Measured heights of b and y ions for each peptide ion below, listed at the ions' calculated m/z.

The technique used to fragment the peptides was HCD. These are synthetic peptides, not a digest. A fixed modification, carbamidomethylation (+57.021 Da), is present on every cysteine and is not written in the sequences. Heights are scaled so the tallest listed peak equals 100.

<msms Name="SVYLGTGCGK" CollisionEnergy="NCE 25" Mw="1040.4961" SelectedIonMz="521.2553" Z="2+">
<mz_array>187.11 204.13 350.17 364.16 421.19 428.21 463.26 520.28 522.23 579.26 692.34 855.40</mz_array>
<intensity_array>32 2 44 2 8 32 7 1 10 100 42 77</intensity_array>
<annotation>"b2" "y2" "b3" "y3" "y4" "y8²⁺" "b4" "b5" "y5" "y6" "y7" "y8"</annotation>
</msms>

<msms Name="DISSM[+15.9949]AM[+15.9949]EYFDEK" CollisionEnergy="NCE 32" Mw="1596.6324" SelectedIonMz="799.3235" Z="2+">
<mz_array>147.11 229.12 276.16 316.15 391.18 538.25 598.24 701.31 830.36 977.39 1048.43 1195.46 1369.53</mz_array>
<intensity_array>45 71 61 15 74 72 24 60 63 42 100 32 27</intensity_array>
<annotation>"y1" "b2" "y2" "b3" "y3" "y4" "y9²⁺" "y5" "y6" "y7" "y8" "y9" "y11"</annotation>
</msms>

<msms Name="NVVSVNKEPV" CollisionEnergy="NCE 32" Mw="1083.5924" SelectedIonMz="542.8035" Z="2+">
<mz_array>118.09 214.12 215.14 313.19 344.18 400.22 436.25 472.28 586.32 613.33 685.39 741.43 772.42 870.47 871.49</mz_array>
<intensity_array>4 100 90 29 3 13 2 8 11 2 7 2 26 29 37</intensity_array>
<annotation>"y1" "b2" "y2" "b3" "y3" "b4" "y8²⁺" "y4" "y5" "b6" "y6" "b7" "y7" "b8" "y8"</annotation>
</msms>

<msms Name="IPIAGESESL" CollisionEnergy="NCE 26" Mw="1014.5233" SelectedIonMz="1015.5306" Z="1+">
<mz_array>211.14 219.13 324.23 348.18 395.27 435.21 452.29 564.25 581.33 621.27 668.36 692.31 797.40 805.39 884.44 902.45</mz_array>
<intensity_array>27 4 16 4 47 6 21 3 97 18 40 71 100 10 69 96</intensity_array>
<annotation>"b2" "y2" "b3" "y3" "b4" "y4" "b5" "y5" "b6" "y6" "b7" "y7" "b8" "y8" "b9" "y9"</annotation>
</msms>

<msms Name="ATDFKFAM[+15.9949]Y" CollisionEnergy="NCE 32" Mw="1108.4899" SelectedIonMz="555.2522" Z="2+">
<mz_array>173.09 182.08 288.12 329.12 391.20 400.15 435.19 547.22 563.28 675.32 710.35 781.39 822.39 928.42 937.41 1038.46</mz_array>
<intensity_array>100 75 32 50 19 14 9 21 7 53 31 38 63 11 83 9</intensity_array>
<annotation>"b2" "y1" "b3" "y2" "b7²⁺" "y3" "b4" "y4" "b5" "y5" "b6" "b7" "y6" "b8" "y7" "y8"</annotation>
</msms>

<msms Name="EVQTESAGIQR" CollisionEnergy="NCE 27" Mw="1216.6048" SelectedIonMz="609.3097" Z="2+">
<mz_array>175.12 229.12 303.18 357.18 416.26 431.22 458.22 473.28 495.25 544.32 544.79 587.27 631.35 674.30 760.39 861.44 989.50</mz_array>
<intensity_array>11 15 25 20 8 2 7 61 23 39 2 3 100 1 49 86 30</intensity_array>
<annotation>"y1" "b2" "y2" "b3" "y3" "y8²⁺" "b4" "y4" "y9²⁺" "y5" "y10²⁺" "b5" "y6" "b6" "y7" "y8" "y9"</annotation>
</msms>

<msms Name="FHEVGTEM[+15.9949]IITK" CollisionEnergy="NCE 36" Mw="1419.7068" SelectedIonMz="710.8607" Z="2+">
<mz_array>147.11 248.16 285.13 361.24 414.18 474.20 474.33 513.25 570.27 621.36 637.33 671.31 800.36 908.48 947.39 1007.54 1060.48 1136.59</mz_array>
<intensity_array>9 20 100 10 51 2 5 5 2 3 4 3 8 7 8 6 3 5</intensity_array>
<annotation>"y1" "y2" "b2" "y3" "b3" "b8²⁺" "y4" "b4" "b5" "y5" "y11²⁺" "b6" "b7" "y8" "b8" "y9" "b9" "y10"</annotation>
</msms>

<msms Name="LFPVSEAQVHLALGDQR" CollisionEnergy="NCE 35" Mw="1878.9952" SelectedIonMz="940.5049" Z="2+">
<mz_array>175.12 261.16 303.18 358.21 418.20 455.25 475.23 544.31 588.31 604.33 659.35 668.85 712.37 744.39 761.90 772.43 810.43 872.45 883.96 909.49 971.52 1008.56 1108.58 1136.62 1207.65 1221.66 1292.70 1336.70 1423.73 1522.80 1577.83 1619.85</mz_array>
<intensity_array>11 17 100 8 3 4 15 1 12 5 35 2 17 2 2 28 42 2 6 61 2 25 5 24 22 2 3 9 26 6 2 14</intensity_array>
<annotation>"y1" "b2" "y2" "b3" "y3" "y8²⁺" "y4" "b5" "y5" "y11²⁺" "y6" "y12²⁺" "y13²⁺" "b7" "y14²⁺" "y7" "y15²⁺" "b8" "y16²⁺" "y8" "b9" "y9" "b10" "y10" "y11" "b11" "b12" "y12" "y13" "y14" "b15" "y15"</annotation>
</msms>

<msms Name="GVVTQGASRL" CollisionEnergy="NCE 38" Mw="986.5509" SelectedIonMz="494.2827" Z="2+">
<mz_array>132.10 157.10 256.17 288.20 316.18 357.21 375.24 446.27 485.27 503.29 613.33 631.35 700.36 732.40 831.47</mz_array>
<intensity_array>2 33 13 5 2 6 11 12 2 100 7 59 3 97 32</intensity_array>
<annotation>"y1" "b2" "b3" "y2" "y6²⁺" "b4" "y3" "y4" "b5" "y5" "b7" "y6" "b8" "y7" "y8"</annotation>
</msms>

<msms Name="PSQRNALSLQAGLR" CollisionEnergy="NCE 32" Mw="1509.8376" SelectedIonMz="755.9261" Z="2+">
<mz_array>175.12 744.44 857.52 928.56 1042.60</mz_array>
<intensity_array>100 67 33 33 67</intensity_array>
<annotation>"y1" "y7" "y8" "y9" "y10"</annotation>
</msms>

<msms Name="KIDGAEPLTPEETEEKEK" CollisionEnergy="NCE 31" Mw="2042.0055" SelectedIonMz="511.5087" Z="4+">
<mz_array>147.11 242.19 276.16 307.66 356.19 357.21 373.51 382.20 404.25 407.19 414.23 446.72 463.25 477.24 485.27 511.78 533.29 559.76 601.28 610.29 614.31 662.34 666.83 711.37 715.36 763.38 824.45 892.43 925.50 1021.47 1118.52 1219.57</mz_array>
<intensity_array>13 1 6 4 7 3 17 6 6 5 8 2 6 22 47 21 10 100 14 51 70 8 5 8 20 15 14 16 3 13 22 5</intensity_array>
<annotation>"y1" "b2" "y2" "b6²⁺" "b7²⁺" "b3" "y9³⁺" "y6²⁺" "y3" "y10³⁺" "b4" "y7²⁺" "b9²⁺" "y12³⁺" "b5" "b10²⁺" "y4" "y9²⁺" "y16³⁺" "y10²⁺" "b6" "y5" "y11²⁺" "b7" "y12²⁺" "y6" "b8" "y7" "b9" "y8" "y9" "y10"</annotation>
</msms>

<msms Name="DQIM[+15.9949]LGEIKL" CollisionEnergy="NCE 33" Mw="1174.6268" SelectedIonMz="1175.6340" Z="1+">
<mz_array>244.09 260.20 357.18 373.28 502.32 504.21 559.34 617.30 672.43 674.32 803.36 819.46 916.44 932.55 1044.54 1060.61</mz_array>
<intensity_array>100 44 94 25 11 96 53 28 35 26 41 19 10 7 1 7</intensity_array>
<annotation>"b2" "y2" "b3" "y3" "y4" "b4" "y5" "b5" "y6" "b6" "b7" "y7" "b8" "y8" "b9" "y9"</annotation>
</msms>